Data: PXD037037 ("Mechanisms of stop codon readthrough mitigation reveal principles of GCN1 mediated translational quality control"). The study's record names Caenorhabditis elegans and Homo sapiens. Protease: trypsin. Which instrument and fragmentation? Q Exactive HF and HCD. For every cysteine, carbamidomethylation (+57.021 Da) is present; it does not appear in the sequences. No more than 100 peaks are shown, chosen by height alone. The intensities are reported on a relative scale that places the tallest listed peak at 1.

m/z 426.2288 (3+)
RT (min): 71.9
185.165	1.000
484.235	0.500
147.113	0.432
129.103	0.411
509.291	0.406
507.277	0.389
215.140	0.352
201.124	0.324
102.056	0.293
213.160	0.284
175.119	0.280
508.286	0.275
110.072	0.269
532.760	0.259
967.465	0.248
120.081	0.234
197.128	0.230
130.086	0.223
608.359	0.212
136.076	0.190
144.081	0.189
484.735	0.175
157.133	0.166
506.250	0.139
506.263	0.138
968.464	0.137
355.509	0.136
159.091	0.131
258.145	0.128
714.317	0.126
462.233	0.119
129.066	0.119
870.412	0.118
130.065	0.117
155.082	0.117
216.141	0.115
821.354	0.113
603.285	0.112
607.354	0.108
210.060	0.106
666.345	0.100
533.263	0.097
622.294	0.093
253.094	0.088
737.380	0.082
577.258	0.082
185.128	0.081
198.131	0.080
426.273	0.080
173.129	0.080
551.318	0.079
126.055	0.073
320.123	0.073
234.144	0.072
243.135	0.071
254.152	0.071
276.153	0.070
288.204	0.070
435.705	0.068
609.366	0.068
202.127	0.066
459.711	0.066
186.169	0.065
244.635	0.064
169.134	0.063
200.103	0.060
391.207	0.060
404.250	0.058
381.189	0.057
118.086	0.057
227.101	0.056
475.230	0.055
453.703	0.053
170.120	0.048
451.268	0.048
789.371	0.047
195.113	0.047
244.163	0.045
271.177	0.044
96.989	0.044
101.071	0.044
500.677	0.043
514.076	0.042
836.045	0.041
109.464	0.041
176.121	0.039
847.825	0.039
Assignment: IVPPGVHDWEK
Confidence: 0.99
Mods: none
Formula: C60H89N15O16
Calculated monoisotopic mass: 1275.6612 Da
Precursor mass error: +2.7 ppm
Backbone bonds with an ion: 8 of 10
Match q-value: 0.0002
Source protein: Ubiquinone biosynthesis O-methyltransferase, mitochondrial (coq-3, O18235)
Species: Caenorhabditis elegans
Annotation: a2 at 185.165 | y8++ at 484.235 | y1 at 147.113 | y1-H2O at 129.103 | imm(E) at 102.056 | b2 at 213.160 | imm(H) at 110.072 | y9++ at 532.760 | y8 at 967.465 | y1-NH3 at 130.086 | y8++ 13C at 484.735 | y8 13C at 968.464 | y9+++ at 355.509 | imm(W) at 159.091 | y2-H2O at 258.145 | y5 at 714.317 | y3 at 462.233 | y7 at 870.412 | y2-NH3++ at 130.065 | internal PPGVHD at 603.285 | y9++ 13C at 533.263 | y4 at 577.258 | y2 at 276.153 | y7++ at 435.705 | a2 13C at 186.169 | internal PGVH at 391.207 | y8-H2O++ at 475.230